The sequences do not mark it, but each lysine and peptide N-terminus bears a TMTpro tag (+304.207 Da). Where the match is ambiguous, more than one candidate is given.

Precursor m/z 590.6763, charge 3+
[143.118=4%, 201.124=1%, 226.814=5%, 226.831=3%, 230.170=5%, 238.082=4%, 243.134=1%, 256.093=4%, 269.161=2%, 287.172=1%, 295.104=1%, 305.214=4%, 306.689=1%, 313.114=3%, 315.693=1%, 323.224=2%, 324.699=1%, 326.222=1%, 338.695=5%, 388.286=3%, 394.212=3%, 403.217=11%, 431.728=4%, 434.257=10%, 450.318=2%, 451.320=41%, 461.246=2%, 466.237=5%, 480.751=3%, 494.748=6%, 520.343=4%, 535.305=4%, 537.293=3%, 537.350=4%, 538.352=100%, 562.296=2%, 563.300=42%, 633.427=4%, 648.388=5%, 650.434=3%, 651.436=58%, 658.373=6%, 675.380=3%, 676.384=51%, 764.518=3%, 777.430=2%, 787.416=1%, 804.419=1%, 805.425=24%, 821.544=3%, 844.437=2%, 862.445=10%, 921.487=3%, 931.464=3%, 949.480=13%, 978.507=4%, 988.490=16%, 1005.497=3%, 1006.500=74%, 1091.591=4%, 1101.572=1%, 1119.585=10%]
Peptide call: EEIEGSGILSK
Match confidence: near certain
Elemental formula: C65[13C]14H134N14[15N]4O26; Precursor mass error: +0.2 ppm; Matched intensity: 83%; Order not fixed by the main ion series: none
Assigned peaks:
[143.118=4% (?), 201.124=1% (internal-LS), 226.814=5% (?), 226.831=3% (?), 230.170=5% (?), 238.082=4% (?), 243.134=1% (internal-EI), 256.093=4% (?), 269.161=2% (?), 287.172=1% (?), 295.104=1% (?), 305.214=4% (cleaved tag), 306.689=1% (?), 313.114=3% (?), 315.693=1% (?), 323.224=2% (?), 324.699=1% (?), 326.222=1% (y3++), 338.695=5% (?), 388.286=3% (?), 394.212=3% (?), 403.217=11% (?), 431.728=4% (?), 434.257=10% (b1), 450.318=2% (?), 451.320=41% (y1), 461.246=2% (?), 466.237=5% (?), 480.751=3% (?), 494.748=6% (?), 520.343=4% (y2-H2O), 535.305=4% (a2), 537.293=3% (?), 537.350=4% (?), 538.352=100% (y2), 562.296=2% (?), 563.300=42% (b2), 633.427=4% (y3-H2O), 648.388=5% (a3), 650.434=3% (?), 651.436=58% (y3), 658.373=6% (b3-H2O), 675.380=3% (?), 676.384=51% (b3), 764.518=3% (y4), 777.430=2% (a4), 787.416=1% (b4-H2O), 804.419=1% (?), 805.425=24% (b4), 821.544=3% (y5), 844.437=2% (b5-H2O), 862.445=10% (b5), 921.487=3% (a6), 931.464=3% (b6-H2O), 949.480=13% (b6), 978.507=4% (a7), 988.490=16% (b7-H2O), 1005.497=3% (?), 1006.500=74% (b7), 1091.591=4% (a8), 1101.572=1% (b8-H2O), 1119.585=10% (b8)]

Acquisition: Digestion was done with trypsin. Acquired on Orbitrap Fusion Lumos.